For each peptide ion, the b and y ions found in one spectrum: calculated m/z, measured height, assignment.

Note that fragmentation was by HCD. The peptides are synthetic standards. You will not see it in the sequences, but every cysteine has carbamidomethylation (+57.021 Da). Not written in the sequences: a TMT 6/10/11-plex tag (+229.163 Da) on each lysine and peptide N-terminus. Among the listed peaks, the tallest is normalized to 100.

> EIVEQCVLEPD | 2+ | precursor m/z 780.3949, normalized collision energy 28
-----
134.045: 4.0 (y1)
231.098: 100.0 (y2)
360.140: 3.0 (y3)
472.297: 3.0 (b2)
571.365: 8.0 (b3)
700.408: 10.0 (b4)
828.466: 9.0 (b5)
988.497: 13.0 (b6)
1087.566: 17.0 (b7)
1200.650: 15.0 (b8)
1329.692: 48.0 (b9)
-----

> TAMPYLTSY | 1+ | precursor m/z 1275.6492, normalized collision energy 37
-----
182.081: 1.0 (y1)
269.113: 3.0 (y2)
331.218: 41.0 (b1)
402.255: 100.0 (b2)
533.295: 67.0 (b3)
630.348: 7.0 (b4)
793.412: 18.0 (b5)
906.496: 4.0 (b6)
1007.543: 1.0 (b7)
-----

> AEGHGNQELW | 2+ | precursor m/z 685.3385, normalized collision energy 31
-----
205.097: 5.0 (y1)
301.207: 1.0 (b1)
318.181: 3.0 (y2)
341.180: 4.0 (b5^2)
398.201: 17.0 (b6^2)
430.250: 3.0 (b2)
462.230: 40.0 (b7^2)
487.271: 5.0 (b3)
526.752: 100.0 (b8^2)
575.282: 3.0 (y4)
583.294: 23.0 (b9^2)
624.330: 15.0 (b4)
681.352: 7.0 (b5)
795.395: 10.0 (b6)
923.453: 4.0 (b7)
1052.496: 6.0 (b8)
1165.580: 1.0 (b9)
-----

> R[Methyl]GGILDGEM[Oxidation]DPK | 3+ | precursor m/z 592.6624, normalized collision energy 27
-----
237.168: 13.0 (y2^2)
294.681: 2.0 (y3^2)
368.199: 8.0 (y4^2)
370.753: 4.0 (b5^2)
376.276: 5.0 (y1)
428.266: 100.0 (b6^2)
456.777: 3.0 (b7^2)
461.231: 2.0 (y6^2)
473.328: 84.0 (y2)
518.745: 2.0 (y7^2)
521.298: 21.0 (b8^2)
588.355: 12.0 (y3)
594.816: 17.0 (b9^2)
627.414: 1.0 (b4)
652.329: 65.0 (b10^2)
735.391: 4.0 (y4)
740.498: 2.0 (b5)
855.525: 3.0 (b6)
921.455: 12.0 (y6)
1041.589: 3.0 (b8)
1303.651: 1.0 (b10)
-----

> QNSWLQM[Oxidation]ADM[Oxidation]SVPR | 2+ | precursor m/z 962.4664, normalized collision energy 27
-----
272.172: 66.7 (y2)
358.229: 66.7 (b1)
559.304: 33.3 (b3)
605.308: 100.0 (y5)
745.383: 33.3 (b4)
858.467: 66.7 (b5)
986.526: 33.3 (b6)
1319.625: 66.7 (b9)
-----

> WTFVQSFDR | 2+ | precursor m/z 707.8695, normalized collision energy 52
-----
175.119: 100.0 (y1)
290.146: 7.0 (y2)
416.250: 32.0 (b1)
437.214: 4.0 (y3)
517.297: 37.0 (b2)
524.246: 4.0 (y4)
652.305: 1.0 (y5)
664.366: 18.0 (b3)
751.373: 1.0 (y6)
763.434: 4.0 (b4)
-----

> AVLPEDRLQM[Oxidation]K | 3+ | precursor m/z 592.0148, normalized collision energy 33
-----
301.207: 25.0 (b1)
376.276: 18.8 (y1)
382.731: 4.2 (y4^2)
400.276: 33.3 (b2)
460.781: 31.2 (y5^2)
505.795: 25.0 (b7^2)
513.360: 72.9 (b3)
518.295: 100.0 (y6^2)
523.311: 18.8 (y2)
562.337: 8.3 (b8^2)
626.367: 6.2 (b9^2)
631.342: 18.8 (y8^2)
651.370: 12.5 (y3)
687.884: 10.4 (y9^2)
699.884: 4.2 (b10^2)
737.418: 18.8 (y10^2)
739.455: 62.5 (b5)
764.454: 8.3 (y4)
854.482: 22.9 (b6)
-----

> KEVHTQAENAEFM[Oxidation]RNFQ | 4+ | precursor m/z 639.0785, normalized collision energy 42
-----
147.076: 34.0 (y1)
294.145: 7.0 (y2)
294.218: 7.0 (b1^2)
318.204: 19.0 (b4^3)
351.887: 32.0 (b5^3)
358.739: 66.0 (b2^2)
394.573: 33.0 (b6^3)
408.273: 74.0 (b3^2)
418.252: 17.0 (b7^3)
461.266: 12.0 (b8^3)
476.803: 100.0 (b4^2)
499.280: 7.0 (b9^3)
522.960: 3.0 (b10^3)
527.326: 45.0 (b5^2)
564.289: 12.0 (y4)
587.428: 8.0 (b1)
591.356: 44.0 (b6^2)
626.874: 24.0 (b7^2)
691.396: 22.0 (b8^2)
711.324: 5.0 (y5)
716.471: 19.0 (b2)
748.417: 16.0 (b9^2)
783.936: 3.0 (b10^2)
815.539: 11.0 (b3)
848.457: 3.0 (b11^2)
858.393: 8.0 (y6)
952.598: 4.0 (b4)
987.435: 3.0 (y7)
-----

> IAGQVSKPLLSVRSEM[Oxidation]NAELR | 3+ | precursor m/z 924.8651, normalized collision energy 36
-----
175.119: 49.0 (y1)
288.203: 100.0 (y2)
343.254: 53.0 (b1)
414.291: 25.0 (b2)
417.246: 2.0 (y3)
471.313: 8.0 (b3)
488.283: 4.0 (y4)
571.869: 26.0 (b7^2)
599.371: 17.0 (b4)
602.326: 7.0 (y5)
654.322: 2.0 (y11^2)
676.937: 7.0 (b9^2)
698.440: 11.0 (b5)
733.479: 8.0 (b10^2)
749.361: 4.0 (y6)
776.995: 4.0 (b11^2)
785.472: 6.0 (b6)
815.933: 3.0 (y14^2)
826.529: 5.0 (b12^2)
965.436: 2.0 (y8)
1012.617: 13.0 (b15^2)
1038.078: 4.0 (y16^2)
1087.612: 5.0 (y17^2)
1142.730: 9.0 (b7)
1143.156: 3.0 (b17^2)
1180.152: 7.0 (y19^2)
1215.670: 19.0 (y20^2)
1243.196: 23.0 (b19^2)
1299.738: 13.0 (b20^2)
-----

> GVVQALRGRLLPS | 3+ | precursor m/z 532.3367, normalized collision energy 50
-----
203.103: 83.0 (y2)
287.192: 31.0 (b1)
316.187: 2.0 (y3)
386.260: 100.0 (b2)
477.308: 7.0 (b7^2)
485.328: 57.0 (b3)
491.811: 2.0 (y9^2)
505.819: 7.0 (b8^2)
583.870: 2.0 (b9^2)
613.387: 30.0 (b4)
642.393: 7.0 (y6)
684.424: 17.0 (b5)
797.508: 5.0 (b6)
798.494: 4.0 (y7)
1010.631: 2.0 (b8)
-----